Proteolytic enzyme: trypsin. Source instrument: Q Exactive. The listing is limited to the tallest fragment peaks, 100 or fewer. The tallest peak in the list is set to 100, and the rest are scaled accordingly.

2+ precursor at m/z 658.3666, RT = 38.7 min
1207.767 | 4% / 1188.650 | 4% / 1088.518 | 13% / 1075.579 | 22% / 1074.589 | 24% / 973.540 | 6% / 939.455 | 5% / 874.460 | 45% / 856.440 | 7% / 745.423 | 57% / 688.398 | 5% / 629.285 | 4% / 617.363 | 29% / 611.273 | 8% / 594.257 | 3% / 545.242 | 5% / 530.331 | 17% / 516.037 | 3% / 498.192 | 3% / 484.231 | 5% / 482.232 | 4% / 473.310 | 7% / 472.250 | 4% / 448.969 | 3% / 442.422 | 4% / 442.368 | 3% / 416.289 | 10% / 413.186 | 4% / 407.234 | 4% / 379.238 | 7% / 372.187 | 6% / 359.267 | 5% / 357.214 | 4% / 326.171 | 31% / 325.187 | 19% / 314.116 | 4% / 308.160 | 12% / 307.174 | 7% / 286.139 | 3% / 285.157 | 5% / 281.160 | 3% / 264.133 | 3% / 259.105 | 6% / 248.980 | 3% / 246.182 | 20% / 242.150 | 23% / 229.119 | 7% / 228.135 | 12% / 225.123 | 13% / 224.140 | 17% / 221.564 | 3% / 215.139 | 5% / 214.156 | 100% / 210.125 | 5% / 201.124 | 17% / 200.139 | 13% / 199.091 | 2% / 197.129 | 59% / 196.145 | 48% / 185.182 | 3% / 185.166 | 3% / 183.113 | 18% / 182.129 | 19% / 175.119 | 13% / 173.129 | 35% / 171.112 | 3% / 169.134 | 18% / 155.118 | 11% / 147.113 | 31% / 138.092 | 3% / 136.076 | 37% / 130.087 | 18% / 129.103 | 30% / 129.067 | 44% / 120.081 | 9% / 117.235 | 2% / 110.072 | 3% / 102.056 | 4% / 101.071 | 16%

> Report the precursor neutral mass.
1314.719 Da, obtained as 2 × (m/z − 1.00728).

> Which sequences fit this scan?
QITVEGASGGGLVK
Match confidence: 99%
Lower-ranked matches: nothing close

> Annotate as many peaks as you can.
y1 147.113, y2 246.182, y3 359.267, y4 416.289, y5 473.310, y6 530.331, y7 617.363, y8 688.398, y9 745.423, y10 874.460, y11 973.540, y12 1074.589, b2 242.150, y1-H2O 129.103, y1-NH3 130.087, b2-H2O 224.140, b2-NH3 225.123, b3-H2O 325.187, b3-NH3 326.171, b11-H2O 939.455, a1 101.071, a2 214.156, int. GA 129.067, int. GL 171.112, int. TV-CO 173.129, int. TV-H2O 183.113, int. IT-H2O 197.129, int. TV 201.124, int. IT 215.139, int. GGL 228.135, int. VE 229.119, int. SGGG 259.105, int. GGGL 285.157, int. VEG 286.139, immonium E 102.056

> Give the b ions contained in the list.
b2.

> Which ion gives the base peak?
Ion: a2. m/z: 214.156. Corresponds to the first 2 residues (QI), charge 1+, minus CO.